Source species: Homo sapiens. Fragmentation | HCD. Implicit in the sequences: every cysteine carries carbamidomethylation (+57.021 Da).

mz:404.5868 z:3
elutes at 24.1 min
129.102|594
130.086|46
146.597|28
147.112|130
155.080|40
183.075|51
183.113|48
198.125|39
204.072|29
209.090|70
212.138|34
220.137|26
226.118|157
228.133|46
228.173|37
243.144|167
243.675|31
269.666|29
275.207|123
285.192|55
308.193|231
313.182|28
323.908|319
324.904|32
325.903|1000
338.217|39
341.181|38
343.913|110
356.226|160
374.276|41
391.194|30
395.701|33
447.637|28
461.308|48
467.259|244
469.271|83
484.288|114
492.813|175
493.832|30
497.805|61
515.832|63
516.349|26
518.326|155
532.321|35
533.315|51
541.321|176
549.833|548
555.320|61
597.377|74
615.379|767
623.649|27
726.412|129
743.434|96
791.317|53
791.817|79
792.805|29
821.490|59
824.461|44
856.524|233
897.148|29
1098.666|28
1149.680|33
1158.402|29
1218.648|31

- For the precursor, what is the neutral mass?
  Evaluating 3 × (m/z − 1.00728) gives 1210.739 Da.

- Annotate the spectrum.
  147.112 (y1 +K) | 275.207 (y2 +K) | 374.276 (y3 +V) | 461.308 (y4 +S) | 518.326 (y5 +G) | 615.379 (y6 +P) | 308.193 (y6^2) | 743.434 (y7 +Q) | 856.524 (y8 +L) | 492.813 (y9^2 +K) | 1098.666 (y10 +N) | 549.833 (y10^2) | 228.133 (b2 +IN) | 356.226 (b3 +K) | 597.377 (b5 +LQ) | 469.271 (b9^2) | 533.315 (b10^2 +K) | 129.102 (y1-H2O) | 130.086 (y1-NH3) | 726.412 (y7-NH3) | 541.321 (y10-NH3^2) | 338.217 (b3-H2O) | 155.080 (PG internal) | 226.118 (QP internal) | 243.144 (NK internal) | 341.181 (PGSV internal) | 484.288 (NKLQ internal)

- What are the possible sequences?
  {"INKLQPGSVKK": "near certain, 99%"}

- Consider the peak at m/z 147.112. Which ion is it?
  The peak at m/z 147.112 comes from y1, that is, the last residue (K), charge 1+.

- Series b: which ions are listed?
  b2, b3, b5, b9 and b10.

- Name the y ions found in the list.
  y1, y2, y3, y4, y5, y6, y7, y8, y9 and y10.